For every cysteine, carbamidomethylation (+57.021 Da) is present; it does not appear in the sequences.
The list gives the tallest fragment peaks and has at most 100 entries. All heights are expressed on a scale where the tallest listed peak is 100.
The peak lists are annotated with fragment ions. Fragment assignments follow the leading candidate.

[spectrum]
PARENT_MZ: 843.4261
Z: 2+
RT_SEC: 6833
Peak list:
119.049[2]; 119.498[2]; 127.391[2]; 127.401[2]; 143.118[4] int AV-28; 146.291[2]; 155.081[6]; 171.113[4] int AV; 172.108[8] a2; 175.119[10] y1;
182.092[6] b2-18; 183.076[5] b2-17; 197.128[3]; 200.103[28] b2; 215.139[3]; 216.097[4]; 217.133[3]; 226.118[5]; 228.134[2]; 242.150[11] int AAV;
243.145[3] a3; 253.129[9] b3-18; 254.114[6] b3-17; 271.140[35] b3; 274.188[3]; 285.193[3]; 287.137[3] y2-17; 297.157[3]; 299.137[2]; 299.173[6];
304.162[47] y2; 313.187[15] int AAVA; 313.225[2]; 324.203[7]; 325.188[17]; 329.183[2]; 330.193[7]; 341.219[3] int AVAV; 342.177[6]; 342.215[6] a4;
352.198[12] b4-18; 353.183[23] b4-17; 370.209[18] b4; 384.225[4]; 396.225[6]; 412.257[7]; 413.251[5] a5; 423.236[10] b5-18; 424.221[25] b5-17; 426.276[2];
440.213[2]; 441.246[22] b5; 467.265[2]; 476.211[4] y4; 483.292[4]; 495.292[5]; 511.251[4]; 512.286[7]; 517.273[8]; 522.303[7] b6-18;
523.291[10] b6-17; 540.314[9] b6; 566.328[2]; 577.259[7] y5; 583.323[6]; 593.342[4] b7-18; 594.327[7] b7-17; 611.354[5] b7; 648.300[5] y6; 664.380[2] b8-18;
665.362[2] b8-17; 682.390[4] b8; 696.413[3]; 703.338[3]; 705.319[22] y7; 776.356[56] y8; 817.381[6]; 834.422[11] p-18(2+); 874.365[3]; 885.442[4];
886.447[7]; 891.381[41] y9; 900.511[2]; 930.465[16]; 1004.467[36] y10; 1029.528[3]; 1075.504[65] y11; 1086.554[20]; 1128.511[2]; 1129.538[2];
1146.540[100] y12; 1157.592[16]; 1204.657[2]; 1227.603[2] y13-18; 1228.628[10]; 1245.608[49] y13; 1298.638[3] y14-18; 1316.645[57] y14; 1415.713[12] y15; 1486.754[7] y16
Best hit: QAAVAVAALDAGATGDER [confident, 99%]
Mods: none | Precursor mass error: -0.2 ppm | Bond coverage: 15 of 17 | Organism: Mycobacterium tuberculosis | Order not fixed by the main ion series: Q1-A2, G15-D16

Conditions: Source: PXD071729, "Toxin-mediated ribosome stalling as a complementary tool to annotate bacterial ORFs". The sample comes from Mycobacterium tuberculosis H37Rv. Proteins were proteolysed with trypsin. Which instrument? Orbitrap Eclipse.